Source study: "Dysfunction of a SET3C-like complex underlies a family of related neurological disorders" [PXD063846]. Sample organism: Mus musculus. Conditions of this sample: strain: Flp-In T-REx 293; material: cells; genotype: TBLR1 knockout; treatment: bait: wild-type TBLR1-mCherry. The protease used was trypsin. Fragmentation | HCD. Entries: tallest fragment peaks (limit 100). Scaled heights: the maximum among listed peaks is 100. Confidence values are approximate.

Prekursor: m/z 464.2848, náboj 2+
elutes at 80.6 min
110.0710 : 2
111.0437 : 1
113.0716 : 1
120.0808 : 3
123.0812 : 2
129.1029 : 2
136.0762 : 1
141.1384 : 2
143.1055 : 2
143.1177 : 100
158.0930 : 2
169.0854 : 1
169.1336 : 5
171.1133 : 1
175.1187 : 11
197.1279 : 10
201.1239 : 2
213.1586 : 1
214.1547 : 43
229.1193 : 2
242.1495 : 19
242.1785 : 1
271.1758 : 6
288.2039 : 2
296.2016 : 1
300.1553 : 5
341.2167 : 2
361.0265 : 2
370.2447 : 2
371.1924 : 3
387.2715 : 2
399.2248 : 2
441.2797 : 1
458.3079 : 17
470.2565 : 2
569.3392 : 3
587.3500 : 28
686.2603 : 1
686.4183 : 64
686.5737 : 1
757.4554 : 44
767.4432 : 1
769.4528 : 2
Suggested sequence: (cam)-LAVEAVLR
Confidence: 90%
Other candidates: none
Mods: carbamidomethylation on the N-terminus | Molecular formula: C41H74N12O12 | Calculated monoisotopic mass: 926.5549 Da | Precursor mass error: +0.1 ppm | Matched intensity: 89% | Backbone bonds with an ion: 7 of 7 | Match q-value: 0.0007 | From protein: T-complex protein 1 subunit beta (Cct2, P80314) | Position in protein: 182-189 | Residues the ladder does not order: none
Peak labels: 143.1177 = a(1); 158.0930 = y(1)-NH3; 171.1133 = b(1); 175.1187 = y(1); 201.1239 = int. VE-CO; 213.1586 = int. VL; 214.1547 = a(2); 229.1193 = int. VE; 242.1495 = b(2); 271.1758 = y(2)-NH3; 288.2039 = y(2); 300.1553 = int. AVE; 341.2167 = b(3); 370.2447 = y(3)-NH3; 371.1924 = int. AVEA; 387.2715 = y(3); 399.2248 = int. VEAV; 441.2797 = y(4)-NH3; 458.3079 = y(4); 470.2565 = b(4); 569.3392 = y(5)-H2O; 587.3500 = y(5); 686.4183 = y(6); 757.4554 = y(7)